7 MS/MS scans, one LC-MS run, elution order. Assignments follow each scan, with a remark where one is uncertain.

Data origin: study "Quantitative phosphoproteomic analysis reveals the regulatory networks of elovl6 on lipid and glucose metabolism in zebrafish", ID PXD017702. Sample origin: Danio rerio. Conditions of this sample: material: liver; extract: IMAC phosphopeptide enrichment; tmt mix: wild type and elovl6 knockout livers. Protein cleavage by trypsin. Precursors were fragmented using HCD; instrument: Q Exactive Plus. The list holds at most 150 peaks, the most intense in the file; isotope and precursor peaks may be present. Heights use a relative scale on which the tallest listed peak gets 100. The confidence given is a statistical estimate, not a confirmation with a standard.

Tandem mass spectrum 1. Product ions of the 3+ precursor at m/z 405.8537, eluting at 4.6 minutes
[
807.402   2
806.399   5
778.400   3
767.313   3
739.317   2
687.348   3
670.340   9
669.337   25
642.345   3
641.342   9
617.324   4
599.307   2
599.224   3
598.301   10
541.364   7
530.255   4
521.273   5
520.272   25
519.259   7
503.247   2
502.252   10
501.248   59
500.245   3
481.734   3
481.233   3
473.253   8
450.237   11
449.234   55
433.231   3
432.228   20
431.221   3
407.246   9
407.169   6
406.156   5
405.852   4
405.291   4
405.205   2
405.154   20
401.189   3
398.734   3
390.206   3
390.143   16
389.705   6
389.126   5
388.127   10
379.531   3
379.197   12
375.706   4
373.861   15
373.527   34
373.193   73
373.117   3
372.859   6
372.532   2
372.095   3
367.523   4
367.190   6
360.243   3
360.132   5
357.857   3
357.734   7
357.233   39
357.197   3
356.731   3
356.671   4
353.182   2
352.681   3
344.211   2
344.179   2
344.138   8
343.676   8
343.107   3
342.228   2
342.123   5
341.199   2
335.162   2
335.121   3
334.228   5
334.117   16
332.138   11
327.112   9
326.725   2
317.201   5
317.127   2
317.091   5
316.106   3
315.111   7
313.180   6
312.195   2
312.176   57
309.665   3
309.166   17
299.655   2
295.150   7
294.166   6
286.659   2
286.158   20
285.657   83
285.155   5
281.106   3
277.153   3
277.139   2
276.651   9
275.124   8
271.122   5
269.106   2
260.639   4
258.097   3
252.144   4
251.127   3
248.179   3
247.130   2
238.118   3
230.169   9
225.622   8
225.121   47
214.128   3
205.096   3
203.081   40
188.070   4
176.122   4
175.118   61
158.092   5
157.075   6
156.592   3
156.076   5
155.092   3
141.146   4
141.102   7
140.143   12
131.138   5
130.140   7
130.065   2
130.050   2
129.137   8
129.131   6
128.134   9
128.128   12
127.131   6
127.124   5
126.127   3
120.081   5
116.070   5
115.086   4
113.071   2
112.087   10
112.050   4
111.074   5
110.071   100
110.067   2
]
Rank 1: [TMT6plex]-SDS[Phospho]PAHHR
Chance of being right: 99%
Competing matches: nothing close
Formula: C44[13C]4H76N16[15N]O18P
Share of listed intensity explained: 57%
Backbone bonds with an ion: 7 of 7
Peak assignments: 110.07 is Imm-H, 111.07 is Imm-H isotope, 112.09 is Imm-R-NH3, 126.13 is tag reporter, 127.12 is tag reporter, 127.13 is tag reporter, 128.13 is tag reporter, 128.13 is tag reporter, 129.13 is tag reporter, 129.14 is tag reporter, 130.14 is tag reporter, 131.14 is tag reporter, 156.59 is y2^2+, 158.09 is y1-NH3, 175.12 is y1, 176.12 is y1 isotope, 225.12 is y3^2+, 225.62 is y3^2+ isotope, 230.17 is whole tag, 247.13 is HH-CO internal, 260.64 is y4^2+, 275.12 is HH internal, 294.17 is y2-H2O, 295.15 is y2-NH3, 309.17 is y5^2+, 309.67 is y5^2+ isotope, 312.18 is y2, 313.18 is y2 isotope, 317.20 is b1, 343.68 is y6-H3PO4^2+, 344.18 is y6-H3PO4^2+ isotope, 373.19 is p-H3PO4^3+, 373.53 is p-H3PO4^3+ isotope, 373.86 is p-H3PO4^3+ 2nd isotope, 401.19 is y7-H3PO4^2+, 405.85 is p^3+, 431.22 is y3-H2O, 432.23 is b2, 433.23 is b2 isotope, 449.23 is y3, 450.24 is y3 isotope, 501.25 is b3-H3PO4, 502.25 is b3-H3PO4 isotope, 503.25 is y4-NH3, 520.27 is y4, 521.27 is y4 isotope, 598.30 is b4-H3PO4, 599.22 is b3, 599.31 is b4-H3PO4 isotope, 617.32 is y5, 669.34 is b5-H3PO4, 670.34 is b5-H3PO4 isotope, 739.32 is a5, 767.31 is b5, 806.40 is b6-H3PO4, 807.40 is b6-H3PO4 isotope

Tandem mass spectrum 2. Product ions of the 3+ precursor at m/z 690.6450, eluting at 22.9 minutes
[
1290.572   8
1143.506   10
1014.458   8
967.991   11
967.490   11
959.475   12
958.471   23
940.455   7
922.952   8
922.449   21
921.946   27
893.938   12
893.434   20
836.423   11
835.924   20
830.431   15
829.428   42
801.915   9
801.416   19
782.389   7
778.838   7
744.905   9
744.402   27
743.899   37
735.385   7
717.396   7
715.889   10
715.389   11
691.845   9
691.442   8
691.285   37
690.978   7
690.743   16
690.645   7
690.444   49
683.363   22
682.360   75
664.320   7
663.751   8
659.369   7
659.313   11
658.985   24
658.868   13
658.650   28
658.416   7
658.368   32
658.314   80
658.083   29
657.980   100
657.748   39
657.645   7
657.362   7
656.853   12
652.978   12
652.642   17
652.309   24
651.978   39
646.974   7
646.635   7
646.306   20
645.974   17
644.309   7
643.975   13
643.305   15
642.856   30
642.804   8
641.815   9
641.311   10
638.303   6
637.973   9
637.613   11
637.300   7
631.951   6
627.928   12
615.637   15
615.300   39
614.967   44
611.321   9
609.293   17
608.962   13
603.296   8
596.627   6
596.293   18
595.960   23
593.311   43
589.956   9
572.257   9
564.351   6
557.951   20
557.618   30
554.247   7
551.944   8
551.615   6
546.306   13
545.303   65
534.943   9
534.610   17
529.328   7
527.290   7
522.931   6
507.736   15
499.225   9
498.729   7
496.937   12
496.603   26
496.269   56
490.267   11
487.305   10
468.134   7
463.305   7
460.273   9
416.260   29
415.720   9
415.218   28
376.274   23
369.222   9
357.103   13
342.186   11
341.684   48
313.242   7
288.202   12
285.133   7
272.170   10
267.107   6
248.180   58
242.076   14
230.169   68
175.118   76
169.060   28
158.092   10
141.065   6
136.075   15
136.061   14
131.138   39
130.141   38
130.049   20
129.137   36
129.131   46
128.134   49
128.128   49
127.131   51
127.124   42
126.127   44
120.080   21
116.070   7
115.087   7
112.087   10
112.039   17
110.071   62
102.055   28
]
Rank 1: [Acetyl]-SGDS[Phospho]DGNK[TMT6plex]EFHEQLR
Chance of being right: 99%
Competing matches: nothing close
Formula: C80[13C]4H130N24[15N]O34P
Share of listed intensity explained: 58%
Backbone bonds with an ion: 11 of 14
Peak assignments: 102.06 is a1, 110.07 is Imm-H, 112.09 is Imm-R-NH3, 120.08 is Imm-F, 126.13 is tag reporter, 127.12 is tag reporter, 127.13 is tag reporter, 128.13 is tag reporter, 128.13 is tag reporter, 129.13 is tag reporter, 129.14 is tag reporter, 130.14 is tag reporter, 131.14 is tag reporter, 158.09 is y1-NH3, 169.06 is b2-H2O, 175.12 is y1, 230.17 is whole tag, 267.11 is HE internal, 285.13 is FH internal, 288.20 is y2, 341.68 is y5^2+, 342.19 is y5^2+ isotope, 415.22 is y6^2+, 415.72 is y6^2+ isotope, 416.26 is y3, 487.31 is K[TMT6plex]E internal, 507.74 is b8-H3PO4^2+, 527.29 is y4-H2O, 529.33 is GNK[TMT6plex] internal, 545.30 is y4, 546.31 is y4 isotope, 572.26 is b9-H3PO4^2+, 657.98 is p-H3PO4^3+, 658.31 is p-H3PO4^3+ isotope, 658.37 is y8^2+, 658.65 is p-H3PO4^3+ 2nd isotope, 658.87 is y8^2+ isotope, 658.99 is p-H3PO4^3+ 3rd isotope, 659.37 is y8^2+ 2nd isotope, 682.36 is y5, 683.36 is y5 isotope, 690.65 is p^3+, 690.98 is p^3+ isotope, 715.39 is y9^2+, 715.89 is y9^2+ isotope, 735.39 is y10-NH3^2+, 743.90 is y10^2+, 744.40 is y10^2+ isotope, 744.91 is y10^2+ 2nd isotope, 778.84 is b12-H3PO4^2+, 801.42 is y11^2+, 801.92 is y11^2+ isotope, 829.43 is y6, 830.43 is y6 isotope, 835.92 is y12-H3PO4^2+, 836.42 is y12-H3PO4^2+ isotope, 893.43 is y13-H3PO4^2+, 893.94 is y13-H3PO4^2+ isotope, 921.95 is y14-H3PO4^2+, 922.45 is y14-H3PO4^2+ isotope, 922.95 is y14-H3PO4^2+ 2nd isotope, 940.46 is y7-H2O, 958.47 is y7, 959.48 is y7 isotope, 1014.46 is b8-H3PO4, 1143.51 is b9-H3PO4, 1290.57 is b10-H3PO4

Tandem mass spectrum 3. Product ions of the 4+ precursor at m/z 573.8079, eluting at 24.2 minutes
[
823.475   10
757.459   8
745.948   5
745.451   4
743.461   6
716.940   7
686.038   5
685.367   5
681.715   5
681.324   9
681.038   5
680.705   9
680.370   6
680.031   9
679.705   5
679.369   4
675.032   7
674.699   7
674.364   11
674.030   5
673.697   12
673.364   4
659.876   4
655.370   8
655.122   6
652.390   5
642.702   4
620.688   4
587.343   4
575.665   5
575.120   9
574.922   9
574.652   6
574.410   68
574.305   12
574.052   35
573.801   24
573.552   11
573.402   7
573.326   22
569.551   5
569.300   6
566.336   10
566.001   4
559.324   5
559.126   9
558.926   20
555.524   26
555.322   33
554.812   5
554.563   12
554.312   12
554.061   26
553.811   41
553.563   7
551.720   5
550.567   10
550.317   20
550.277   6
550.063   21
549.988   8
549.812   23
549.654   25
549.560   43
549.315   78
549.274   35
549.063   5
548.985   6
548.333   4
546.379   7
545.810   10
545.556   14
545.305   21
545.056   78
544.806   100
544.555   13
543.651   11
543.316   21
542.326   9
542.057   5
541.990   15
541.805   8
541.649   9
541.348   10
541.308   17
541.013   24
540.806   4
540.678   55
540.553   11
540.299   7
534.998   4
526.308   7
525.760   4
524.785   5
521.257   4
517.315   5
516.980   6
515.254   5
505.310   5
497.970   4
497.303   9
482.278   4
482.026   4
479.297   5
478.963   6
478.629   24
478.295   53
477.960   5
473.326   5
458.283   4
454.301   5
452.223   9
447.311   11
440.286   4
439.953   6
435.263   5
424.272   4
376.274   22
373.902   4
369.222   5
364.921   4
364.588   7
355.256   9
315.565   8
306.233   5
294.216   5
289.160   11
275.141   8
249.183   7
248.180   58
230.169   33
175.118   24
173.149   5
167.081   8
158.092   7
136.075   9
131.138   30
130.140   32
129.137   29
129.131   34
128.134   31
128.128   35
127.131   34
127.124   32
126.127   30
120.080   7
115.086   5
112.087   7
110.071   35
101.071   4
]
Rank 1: [TMT6plex]-K[TMT6plex]K[TMT6plex]FPEDGSS[Phospho]PYGGR
Chance of being right: 80%
Competing matches: [TMT6plex]-K[TMT6plex]K[TMT6plex]FPEDGS[Phospho]SPYGGR (confidence 20%)
Too few site-determining ions to place the modification firmly.
Peak assignments for the leading candidate: 112.09 is Imm-R-NH3, 120.08 is Imm-F, 126.13 is tag reporter, 127.12 is tag reporter, 127.13 is tag reporter, 128.13 is tag reporter, 128.13 is tag reporter, 129.13 is tag reporter, 129.14 is tag reporter, 130.14 is tag reporter, 131.14 is tag reporter, 136.08 is Imm-Y, 158.09 is y1-NH3, 175.12 is y1, 230.17 is whole tag, 275.14 is y5^2+, 289.16 is y3, 294.22 is b1^2+, 315.57 is b2^3+, 364.59 is b3^3+, 364.92 is b3^3+ isotope, 439.95 is b5^3+, 440.29 is b5^3+ isotope, 452.22 is y4, 478.30 is b6^3+, 478.63 is b6^3+ isotope, 478.96 is b6^3+ 2nd isotope, 479.30 is b6^3+ 3rd isotope, 497.30 is b7^3+, 526.31 is b8^3+, 546.38 is b3^2+, 549.27 is y5, 569.30 is p-H2O^4+, 569.55 is p-NH3^4+, 573.80 is p^4+, 574.05 is p^4+ isotope, 574.31 is p^4+ 2nd isotope, 716.94 is b6^2+, 745.45 is b7^2+, 745.95 is b7^2+ isotope, 823.48 is b9-H3PO4^2+

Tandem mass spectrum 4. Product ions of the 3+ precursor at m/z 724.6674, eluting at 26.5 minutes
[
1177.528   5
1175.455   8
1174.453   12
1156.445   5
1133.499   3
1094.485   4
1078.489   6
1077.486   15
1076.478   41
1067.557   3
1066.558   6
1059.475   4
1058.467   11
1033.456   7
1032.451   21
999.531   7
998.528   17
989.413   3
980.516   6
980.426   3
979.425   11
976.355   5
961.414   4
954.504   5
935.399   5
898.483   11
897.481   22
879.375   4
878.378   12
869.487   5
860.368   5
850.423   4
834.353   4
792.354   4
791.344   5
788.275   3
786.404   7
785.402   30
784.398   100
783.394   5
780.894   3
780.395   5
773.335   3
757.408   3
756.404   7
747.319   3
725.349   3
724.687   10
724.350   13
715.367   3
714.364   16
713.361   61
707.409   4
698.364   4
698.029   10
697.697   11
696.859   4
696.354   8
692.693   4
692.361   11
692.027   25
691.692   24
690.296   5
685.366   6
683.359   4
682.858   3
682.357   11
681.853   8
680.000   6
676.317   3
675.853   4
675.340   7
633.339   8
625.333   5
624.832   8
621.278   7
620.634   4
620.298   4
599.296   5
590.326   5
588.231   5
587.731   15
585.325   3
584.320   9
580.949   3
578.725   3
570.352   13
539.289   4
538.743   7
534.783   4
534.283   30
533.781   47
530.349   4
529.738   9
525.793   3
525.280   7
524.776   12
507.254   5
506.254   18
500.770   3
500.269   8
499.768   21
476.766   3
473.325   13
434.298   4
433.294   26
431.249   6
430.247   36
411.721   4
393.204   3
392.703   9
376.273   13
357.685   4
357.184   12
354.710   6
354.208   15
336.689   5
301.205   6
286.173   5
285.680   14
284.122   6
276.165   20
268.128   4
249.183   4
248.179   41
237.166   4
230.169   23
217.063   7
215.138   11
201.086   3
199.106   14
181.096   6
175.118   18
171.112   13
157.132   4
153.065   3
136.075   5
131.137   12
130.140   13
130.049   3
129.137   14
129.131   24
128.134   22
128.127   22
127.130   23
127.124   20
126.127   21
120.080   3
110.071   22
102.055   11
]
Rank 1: [TMT6plex]-AEPGEALTPTSTS[Phospho]DTETR
Chance of being right: 98%
Competing matches: nothing close
Formula: C83[13C]4H144N22[15N]O39P
Share of listed intensity explained: 54%
Backbone bonds with an ion: 13 of 17
Peak assignments: 102.06 is Imm-E, 126.13 is tag reporter, 127.12 is tag reporter, 127.13 is tag reporter, 128.13 is tag reporter, 128.13 is tag reporter, 129.13 is tag reporter, 129.14 is tag reporter, 130.14 is tag reporter, 131.14 is tag reporter, 171.11 is TP-CO internal, 175.12 is y1, 181.10 is TP-H2O internal, 199.11 is TP internal, 201.09 is EA internal, 215.14 is LT internal, 230.17 is whole tag, 276.17 is y2, 284.12 is EPG internal, 286.17 is ALT internal, 301.21 is b1, 430.25 is b2, 431.25 is b2 isotope, 506.25 is y4, 507.25 is y4 isotope, 538.74 is y10-H3PO4^2+, 578.73 is y10-H2O^2+, 584.32 is b4, 585.33 is b4 isotope, 587.73 is y10^2+, 588.23 is y10^2+ isotope, 621.28 is y5, 685.37 is a5, 690.30 is y6-H3PO4, 713.36 is b5, 714.36 is b5 isotope, 715.37 is b5 2nd isotope, 756.40 is a6, 757.41 is a6 isotope, 784.40 is b6, 785.40 is b6 isotope, 786.40 is b6 2nd isotope, 788.28 is y6, 791.34 is y7-H3PO4, 792.35 is y7-H3PO4 isotope, 869.49 is a7, 878.38 is y8-H3PO4, 879.38 is y8-H3PO4 isotope, 897.48 is b7, 898.48 is b7 isotope, 976.36 is y8, 979.43 is y9-H3PO4, 980.43 is y9-H3PO4 isotope, 980.52 is b8-H2O, 998.53 is b8, 999.53 is b8 isotope, 1076.48 is y10-H3PO4, 1077.49 is y10-H3PO4 isotope, 1078.49 is y10-H3PO4 2nd isotope, 1156.45 is y10-H2O, 1174.45 is y10, 1175.46 is y10 isotope, 1177.53 is y11-H3PO4

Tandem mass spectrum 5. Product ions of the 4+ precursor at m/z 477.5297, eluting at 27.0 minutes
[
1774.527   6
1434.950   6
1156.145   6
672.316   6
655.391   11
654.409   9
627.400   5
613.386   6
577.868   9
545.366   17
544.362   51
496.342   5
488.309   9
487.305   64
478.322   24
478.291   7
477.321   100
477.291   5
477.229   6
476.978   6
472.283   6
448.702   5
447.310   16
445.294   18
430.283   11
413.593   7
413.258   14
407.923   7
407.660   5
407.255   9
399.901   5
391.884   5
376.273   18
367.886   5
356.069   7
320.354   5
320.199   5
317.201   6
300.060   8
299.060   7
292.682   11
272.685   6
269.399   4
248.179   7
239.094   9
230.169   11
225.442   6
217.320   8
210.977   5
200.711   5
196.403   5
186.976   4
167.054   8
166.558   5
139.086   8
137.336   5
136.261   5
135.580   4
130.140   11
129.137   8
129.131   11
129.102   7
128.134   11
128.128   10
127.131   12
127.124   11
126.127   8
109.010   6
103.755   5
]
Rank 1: [TMT6plex]-SIGPASK[TMT6plex]S[Phospho]PPAK[TMT6plex]
Chance of being right: 90%
Competing matches: [TMT6plex]-SIGPAS[Phospho]K[TMT6plex]SPPAK[TMT6plex] (confidence 10%)
Too few site-determining ions to place the modification firmly.
Formula: C74[13C]12H147N17[15N]3O25P
Share of listed intensity explained: 46%
Backbone bonds with an ion: 7 of 11
Peak assignments for the leading candidate: 126.13 is tag reporter, 127.12 is tag reporter, 127.13 is tag reporter, 128.13 is tag reporter, 128.13 is tag reporter, 129.13 is tag reporter, 129.14 is tag reporter, 130.14 is tag reporter, 230.17 is whole tag, 272.69 is y3^2+, 317.20 is b1, 376.27 is y1, 430.28 is b2, 445.29 is SK[TMT6plex] internal, 447.31 is y2, 487.31 is b3, 488.31 is b3 isotope, 544.36 is y3, 545.37 is y3 isotope, 577.87 is y7-H3PO4^2+, 613.39 is y8-H3PO4^2+, 627.40 is a5, 655.39 is b5

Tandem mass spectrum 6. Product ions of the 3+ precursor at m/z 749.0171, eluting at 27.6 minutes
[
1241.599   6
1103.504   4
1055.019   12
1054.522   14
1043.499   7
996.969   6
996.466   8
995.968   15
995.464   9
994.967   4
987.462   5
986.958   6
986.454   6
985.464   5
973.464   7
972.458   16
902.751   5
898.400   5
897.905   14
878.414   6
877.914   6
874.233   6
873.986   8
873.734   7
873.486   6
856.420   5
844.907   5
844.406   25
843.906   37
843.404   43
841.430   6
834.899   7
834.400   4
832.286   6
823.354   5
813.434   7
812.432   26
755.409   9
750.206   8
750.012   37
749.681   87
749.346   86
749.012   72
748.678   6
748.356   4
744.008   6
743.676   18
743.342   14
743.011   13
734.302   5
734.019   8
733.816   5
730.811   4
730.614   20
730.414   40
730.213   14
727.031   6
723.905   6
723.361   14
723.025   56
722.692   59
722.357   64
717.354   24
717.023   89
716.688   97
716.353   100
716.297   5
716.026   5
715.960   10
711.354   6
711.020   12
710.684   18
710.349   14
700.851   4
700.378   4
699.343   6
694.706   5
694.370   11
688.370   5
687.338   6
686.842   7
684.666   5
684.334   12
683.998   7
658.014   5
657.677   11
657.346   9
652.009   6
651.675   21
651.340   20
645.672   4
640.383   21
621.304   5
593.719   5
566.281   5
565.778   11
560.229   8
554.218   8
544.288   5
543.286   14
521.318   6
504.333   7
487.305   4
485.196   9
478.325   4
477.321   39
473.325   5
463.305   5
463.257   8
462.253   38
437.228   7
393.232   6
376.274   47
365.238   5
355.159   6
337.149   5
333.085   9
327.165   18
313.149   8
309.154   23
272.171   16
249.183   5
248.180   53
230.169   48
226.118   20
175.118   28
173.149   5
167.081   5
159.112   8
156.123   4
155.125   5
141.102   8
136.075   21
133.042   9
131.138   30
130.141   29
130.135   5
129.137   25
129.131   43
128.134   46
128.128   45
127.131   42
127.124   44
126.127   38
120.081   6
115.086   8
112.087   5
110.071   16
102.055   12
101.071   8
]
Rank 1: [TMT6plex]-YS[Phospho]PSELEQESSRPSPSR
Chance of being right: 98%
Competing matches: nothing close
Formula: C88[13C]4H147N25[15N]O37P
Share of listed intensity explained: 54%
Backbone bonds with an ion: 7 of 16
Peak assignments: 101.07 is Imm-Q, 102.06 is Imm-E, 112.09 is Imm-R-NH3, 126.13 is tag reporter, 127.12 is tag reporter, 127.13 is tag reporter, 128.13 is tag reporter, 128.13 is tag reporter, 129.13 is tag reporter, 129.14 is tag reporter, 130.14 is tag reporter, 130.14 is tag reporter, 131.14 is tag reporter, 136.08 is Imm-Y, 175.12 is y1, 230.17 is whole tag, 365.24 is a1, 393.23 is b1, 437.23 is y8^2+, 462.25 is b2-H3PO4, 463.26 is b2-H3PO4 isotope, 543.29 is y5, 544.29 is y5 isotope, 560.23 is b2, 565.78 is y10^2+, 566.28 is y10^2+ isotope, 686.84 is y12^2+, 687.34 is y12^2+ isotope, 716.35 is p-H3PO4^3+, 716.69 is p-H3PO4^3+ isotope, 717.02 is p-H3PO4^3+ 2nd isotope, 717.35 is p-H3PO4^3+ 3rd isotope, 743.01 is p-H2O^3+, 743.34 is p-H2O^3+ isotope, 743.68 is p-H2O^3+ 2nd isotope, 744.01 is p-H2O^3+ 3rd isotope, 749.01 is p^3+, 749.35 is p^3+ isotope, 749.68 is p^3+ 2nd isotope, 750.01 is p^3+ 3rd isotope, 834.40 is y15-H2O^2+, 834.90 is y15-NH3^2+, 843.40 is y15^2+, 843.91 is y15^2+ isotope, 844.41 is y15^2+ 2nd isotope, 844.91 is y15^2+ 3rd isotope, 856.42 is y8-NH3, 877.91 is y16-H3PO4^2+, 878.41 is y16-H3PO4^2+ isotope, 985.46 is y9-NH3

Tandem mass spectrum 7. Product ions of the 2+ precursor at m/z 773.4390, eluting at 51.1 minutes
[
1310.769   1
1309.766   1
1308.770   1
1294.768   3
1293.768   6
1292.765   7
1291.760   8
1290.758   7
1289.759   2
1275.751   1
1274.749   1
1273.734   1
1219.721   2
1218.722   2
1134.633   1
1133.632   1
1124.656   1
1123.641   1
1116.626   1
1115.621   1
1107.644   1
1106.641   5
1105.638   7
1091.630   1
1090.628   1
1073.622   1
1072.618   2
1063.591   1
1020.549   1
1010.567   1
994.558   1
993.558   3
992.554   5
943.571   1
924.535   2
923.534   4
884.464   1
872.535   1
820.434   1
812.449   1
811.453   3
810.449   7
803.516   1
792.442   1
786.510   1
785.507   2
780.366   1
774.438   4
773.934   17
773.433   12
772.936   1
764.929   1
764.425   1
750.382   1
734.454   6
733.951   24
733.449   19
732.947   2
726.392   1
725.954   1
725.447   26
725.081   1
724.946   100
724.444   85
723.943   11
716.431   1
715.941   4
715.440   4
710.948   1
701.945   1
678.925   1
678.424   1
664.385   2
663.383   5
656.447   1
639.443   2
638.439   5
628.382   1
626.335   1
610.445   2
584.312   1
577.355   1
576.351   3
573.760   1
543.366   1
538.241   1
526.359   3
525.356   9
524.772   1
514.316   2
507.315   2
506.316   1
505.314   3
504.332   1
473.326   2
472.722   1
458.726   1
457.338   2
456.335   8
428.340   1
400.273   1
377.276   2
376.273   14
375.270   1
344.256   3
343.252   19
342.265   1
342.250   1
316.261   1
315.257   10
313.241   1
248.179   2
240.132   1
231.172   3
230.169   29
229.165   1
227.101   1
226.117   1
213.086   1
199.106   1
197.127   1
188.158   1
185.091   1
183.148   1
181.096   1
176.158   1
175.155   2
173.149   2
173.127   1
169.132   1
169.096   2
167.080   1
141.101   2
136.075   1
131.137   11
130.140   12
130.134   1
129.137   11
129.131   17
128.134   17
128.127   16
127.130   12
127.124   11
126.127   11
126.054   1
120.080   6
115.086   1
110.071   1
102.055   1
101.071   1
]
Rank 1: [TMT6plex]-IIS[Phospho]IFSAEK[TMT6plex]
Chance of being right: 99%
Competing matches: nothing close
Formula: C63[13C]8H119N12[15N]2O21P
Share of listed intensity explained: 74%
Backbone bonds with an ion: 8 of 8
Peak assignments: 102.06 is Imm-E, 120.08 is Imm-F, 126.13 is tag reporter, 127.12 is tag reporter, 127.13 is tag reporter, 128.13 is tag reporter, 128.13 is tag reporter, 129.13 is tag reporter, 129.14 is tag reporter, 130.13 is tag reporter, 130.14 is tag reporter, 131.14 is tag reporter, 230.17 is whole tag, 231.17 is whole tag isotope, 315.26 is a1, 316.26 is a1 isotope, 343.25 is b1, 344.26 is b1 isotope, 376.27 is y1, 377.28 is y1 isotope, 428.34 is a2, 456.34 is b2, 457.34 is b2 isotope, 505.31 is y2, 506.32 is y2 isotope, 525.36 is b3-H3PO4, 526.36 is b3-H3PO4 isotope, 576.35 is y3, 577.36 is y3 isotope, 638.44 is b4-H3PO4, 639.44 is b4-H3PO4 isotope, 663.38 is y4, 664.39 is y4 isotope, 724.44 is p-H3PO4^2+, 724.95 is p-H3PO4^2+ isotope, 725.45 is p-H3PO4^2+ 2nd isotope, 725.95 is p-H3PO4^2+ 3rd isotope, 764.43 is p-H2O^2+, 764.93 is p-H2O^2+ isotope, 773.43 is p^2+, 773.93 is p^2+ isotope, 774.44 is p^2+ 2nd isotope, 785.51 is b5-H3PO4, 786.51 is b5-H3PO4 isotope, 792.44 is y5-H2O, 810.45 is y5, 811.45 is y5 isotope, 812.45 is y5 2nd isotope, 872.54 is b6-H3PO4, 923.53 is y6, 924.54 is y6 isotope, 943.57 is b7-H3PO4, 992.55 is y7-H3PO4, 993.56 is y7-H3PO4 isotope, 994.56 is y7-H3PO4 2nd isotope, 1072.62 is b8-H3PO4, 1073.62 is b8-H3PO4 isotope, 1105.64 is y8-H3PO4, 1106.64 is y8-H3PO4 isotope, 1107.64 is y8-H3PO4 2nd isotope